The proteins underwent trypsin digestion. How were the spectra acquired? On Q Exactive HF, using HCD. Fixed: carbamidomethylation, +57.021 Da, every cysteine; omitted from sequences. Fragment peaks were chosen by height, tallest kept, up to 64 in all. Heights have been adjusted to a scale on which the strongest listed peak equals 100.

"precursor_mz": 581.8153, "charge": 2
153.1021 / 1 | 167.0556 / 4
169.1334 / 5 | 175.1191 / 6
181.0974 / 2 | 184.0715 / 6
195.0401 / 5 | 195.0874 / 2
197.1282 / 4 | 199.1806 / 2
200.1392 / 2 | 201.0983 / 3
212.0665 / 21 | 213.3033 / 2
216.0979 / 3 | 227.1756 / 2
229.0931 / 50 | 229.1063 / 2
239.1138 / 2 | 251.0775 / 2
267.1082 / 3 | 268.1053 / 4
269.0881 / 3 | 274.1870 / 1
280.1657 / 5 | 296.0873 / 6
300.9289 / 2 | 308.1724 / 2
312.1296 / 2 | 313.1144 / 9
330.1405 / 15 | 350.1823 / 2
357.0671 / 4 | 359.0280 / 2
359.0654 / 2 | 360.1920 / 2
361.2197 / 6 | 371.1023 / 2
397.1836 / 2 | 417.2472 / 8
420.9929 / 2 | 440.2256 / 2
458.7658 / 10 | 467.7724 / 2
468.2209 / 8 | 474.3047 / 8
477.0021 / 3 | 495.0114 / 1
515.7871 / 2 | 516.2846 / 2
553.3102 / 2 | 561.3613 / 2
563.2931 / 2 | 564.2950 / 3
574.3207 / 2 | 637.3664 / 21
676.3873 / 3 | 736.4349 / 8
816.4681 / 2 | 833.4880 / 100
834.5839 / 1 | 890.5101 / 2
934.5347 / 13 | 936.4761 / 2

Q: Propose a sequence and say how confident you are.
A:
1. NNTPVYLSVR [almost certain, 99%]

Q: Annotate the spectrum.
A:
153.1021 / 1 none | 167.0556 / 4 none
169.1334 / 5 internal PV-CO | 175.1191 / 6 y1
181.0974 / 2 none | 184.0715 / 6 none
195.0401 / 5 none | 195.0874 / 2 none
197.1282 / 4 internal PV | 199.1806 / 2 none
200.1392 / 2 none | 201.0983 / 3 a2
212.0665 / 21 b2-NH3 | 213.3033 / 2 none
216.0979 / 3 internal NT | 227.1756 / 2 none
229.0931 / 50 b2 | 229.1063 / 2 none
239.1138 / 2 none | 251.0775 / 2 none
267.1082 / 3 none | 268.1053 / 4 none
269.0881 / 3 none | 274.1870 / 1 y2
280.1657 / 5 none | 296.0873 / 6 none
300.9289 / 2 none | 308.1724 / 2 none
312.1296 / 2 b3-H2O | 313.1144 / 9 b3-NH3
330.1405 / 15 b3 | 350.1823 / 2 none
357.0671 / 4 none | 359.0280 / 2 none
359.0654 / 2 none | 360.1920 / 2 internal PVY
361.2197 / 6 y3 | 371.1023 / 2 none
397.1836 / 2 none | 417.2472 / 8 y7^2+
420.9929 / 2 none | 440.2256 / 2 none
458.7658 / 10 y8-H2O^2+ | 467.7724 / 2 y8^2+
468.2209 / 8 none | 474.3047 / 8 y4
477.0021 / 3 none | 495.0114 / 1 none
515.7871 / 2 y9-H2O^2+ | 516.2846 / 2 y9-NH3^2+
553.3102 / 2 none | 561.3613 / 2 none
563.2931 / 2 none | 564.2950 / 3 none
574.3207 / 2 none | 637.3664 / 21 y5
676.3873 / 3 none | 736.4349 / 8 y6
816.4681 / 2 y7-NH3 | 833.4880 / 100 y7
834.5839 / 1 none | 890.5101 / 2 none
934.5347 / 13 y8 | 936.4761 / 2 none

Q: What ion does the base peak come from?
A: m/z 833.4880 is y7: the last 7 residues (PVYLSVR), charge 1+.